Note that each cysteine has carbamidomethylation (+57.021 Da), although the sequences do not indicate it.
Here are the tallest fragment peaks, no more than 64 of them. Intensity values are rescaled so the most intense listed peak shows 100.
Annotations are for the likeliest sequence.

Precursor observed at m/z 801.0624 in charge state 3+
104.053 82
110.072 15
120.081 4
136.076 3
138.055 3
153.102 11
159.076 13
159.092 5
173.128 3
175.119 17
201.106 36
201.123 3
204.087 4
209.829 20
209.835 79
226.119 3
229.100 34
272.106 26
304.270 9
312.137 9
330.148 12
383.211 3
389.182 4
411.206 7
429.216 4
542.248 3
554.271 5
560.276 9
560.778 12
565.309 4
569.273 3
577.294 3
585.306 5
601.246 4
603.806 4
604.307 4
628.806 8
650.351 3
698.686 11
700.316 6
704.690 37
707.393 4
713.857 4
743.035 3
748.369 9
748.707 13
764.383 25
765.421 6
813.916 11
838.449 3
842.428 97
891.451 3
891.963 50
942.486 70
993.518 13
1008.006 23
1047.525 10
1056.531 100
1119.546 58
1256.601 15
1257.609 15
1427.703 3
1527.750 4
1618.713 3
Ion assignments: y16++ at 842.43, M immonium at 104.05, y18++ at 942.49, y10 at 1119.55, y17++ at 891.96, y20+++ at 704.69, int(MP-CO) at 201.11, int(MP) at 229.10, b3-H2O at 272.11, y14++ at 764.38, y19++ at 1008.01, y1 at 175.12, H immonium at 110.07, y11 iso1 at 1257.61, y11 at 1256.60, y21+++ iso1 at 748.71, b2 at 159.08, y10++ iso1 at 560.78, int(PMT) at 330.15, y15++ at 813.92, int(PMT-H2O) at 312.14, y10++ at 560.28, y21+++ at 748.37, y11++ at 628.81, b7-H2O at 700.32, int(PMTVGV) at 585.31, y14 at 1527.75, y13++ at 713.86, b6-H2O at 601.25, int(PMTV) at 429.22, y8 at 891.45, int(TV-CO) at 173.13, y5 at 577.29, int(TV) at 201.12
Ranked matches: {"ASMPMTVGVTGIHPMNSISSLDR": "high, 99%"}
PTMs: none | Formula: C100H169N29O33S3 | Explained intensity: 69% | Protein's organism: Homo sapiens

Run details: The biological material was derived from Homo sapiens. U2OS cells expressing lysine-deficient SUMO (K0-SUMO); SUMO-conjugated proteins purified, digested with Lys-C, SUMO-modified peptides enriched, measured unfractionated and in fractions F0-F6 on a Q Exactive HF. Sample conditions: strain: U2OS; material: cells; extract: SUMO-modified peptides enriched; method: Q Exactive HF, fractionated; fraction: fraction 6. Frag. method: HCD.